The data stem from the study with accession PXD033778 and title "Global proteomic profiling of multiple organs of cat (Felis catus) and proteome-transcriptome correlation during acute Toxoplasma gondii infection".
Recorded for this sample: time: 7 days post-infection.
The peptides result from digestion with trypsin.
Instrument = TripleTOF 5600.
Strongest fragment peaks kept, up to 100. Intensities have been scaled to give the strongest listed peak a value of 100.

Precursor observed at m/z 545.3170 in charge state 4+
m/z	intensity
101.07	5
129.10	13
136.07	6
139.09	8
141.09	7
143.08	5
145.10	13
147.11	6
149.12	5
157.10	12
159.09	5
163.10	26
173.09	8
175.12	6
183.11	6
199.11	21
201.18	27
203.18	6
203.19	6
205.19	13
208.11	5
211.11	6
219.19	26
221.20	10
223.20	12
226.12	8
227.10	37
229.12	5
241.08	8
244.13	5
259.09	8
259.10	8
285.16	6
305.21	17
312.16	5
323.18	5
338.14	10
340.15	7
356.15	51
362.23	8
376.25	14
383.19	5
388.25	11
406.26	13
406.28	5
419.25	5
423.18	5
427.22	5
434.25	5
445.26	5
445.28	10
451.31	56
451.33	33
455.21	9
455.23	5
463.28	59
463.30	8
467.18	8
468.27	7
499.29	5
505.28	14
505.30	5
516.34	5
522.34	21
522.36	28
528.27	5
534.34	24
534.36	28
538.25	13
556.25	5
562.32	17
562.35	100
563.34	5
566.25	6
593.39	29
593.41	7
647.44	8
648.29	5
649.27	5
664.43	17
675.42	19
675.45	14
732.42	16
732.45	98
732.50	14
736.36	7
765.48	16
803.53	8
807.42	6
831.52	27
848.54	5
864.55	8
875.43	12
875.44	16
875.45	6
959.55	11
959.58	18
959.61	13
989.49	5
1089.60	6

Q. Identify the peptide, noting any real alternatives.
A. (itraq8)-TGVIGVQPEEVTAAAK(itraq8) - firm

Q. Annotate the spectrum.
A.
244.13: TAA internal
305.21: whole tag
356.15: PEE internal
406.26: b1
463.28: b2
522.36: y2
534.36: a3
562.35: b3
593.39: y3
664.43: y4
732.45: b5
765.48: y5
803.53: a6
831.52: b6
864.55: y6
959.58: b7

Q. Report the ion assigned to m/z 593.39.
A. The ion y3 gives the peak at m/z 593.39; it corresponds to the last 3 residues (AAK), charge 1+.

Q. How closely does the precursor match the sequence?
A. The calculated m/z is 545.3202, so the error is -5.9 ppm.

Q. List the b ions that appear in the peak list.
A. b1, b2, b3, b5, b6 and b7.

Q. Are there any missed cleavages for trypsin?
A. It has none.